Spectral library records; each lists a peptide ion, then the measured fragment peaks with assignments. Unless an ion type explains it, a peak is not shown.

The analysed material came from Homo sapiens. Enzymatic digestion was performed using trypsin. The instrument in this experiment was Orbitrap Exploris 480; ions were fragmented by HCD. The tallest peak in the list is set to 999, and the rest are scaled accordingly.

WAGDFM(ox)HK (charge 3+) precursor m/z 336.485
120.081	876	immonium F
129.102	518	y1-H2O
147.113	999	y1
159.091	635	immonium W
411.183	66	y7++
431.206	94	y3
514.274	81	y4-CH4SO
578.273	95	y4
629.301	51	y5-CH4SO
686.326	104	y6-CH4SO
693.300	33	y5
750.325	80	y6
Match confidence: high